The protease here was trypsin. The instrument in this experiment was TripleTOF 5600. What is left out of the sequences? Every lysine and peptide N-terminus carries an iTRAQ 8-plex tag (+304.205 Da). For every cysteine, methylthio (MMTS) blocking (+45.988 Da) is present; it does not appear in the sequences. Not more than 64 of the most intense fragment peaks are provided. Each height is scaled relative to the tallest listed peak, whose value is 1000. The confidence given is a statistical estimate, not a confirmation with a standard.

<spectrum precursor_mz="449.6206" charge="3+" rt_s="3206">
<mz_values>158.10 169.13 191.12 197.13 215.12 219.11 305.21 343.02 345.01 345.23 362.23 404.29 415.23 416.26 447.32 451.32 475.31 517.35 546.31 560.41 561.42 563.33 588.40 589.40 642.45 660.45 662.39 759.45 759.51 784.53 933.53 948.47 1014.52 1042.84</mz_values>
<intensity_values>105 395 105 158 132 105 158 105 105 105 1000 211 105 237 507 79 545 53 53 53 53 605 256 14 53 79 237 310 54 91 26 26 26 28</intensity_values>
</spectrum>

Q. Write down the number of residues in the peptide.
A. 10 residues in total.

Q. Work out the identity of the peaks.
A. 345.23 = y3+ +LGR, 416.26 = y4+ +A, 563.33 = y5+ +F, 662.39 = y6+ +V, 759.45 = y7+ +P, 362.23 = b1+ +G, 475.31 = b2+ +L, 588.40 = b3+ +I, 784.53 = b5+ +PV, 158.10 = y1-NH3+, 215.12 = y2-NH3+, 447.32 = a2+, 560.41 = a3+, 191.12 = int(FA-CO), 219.11 = int(FA), 415.23 = int(PVFA), 305.21 = cleaved tag

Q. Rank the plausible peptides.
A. GLIPVFALGR 99%

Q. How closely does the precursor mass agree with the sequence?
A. Calc. m/z 449.6202, error +0.8 ppm.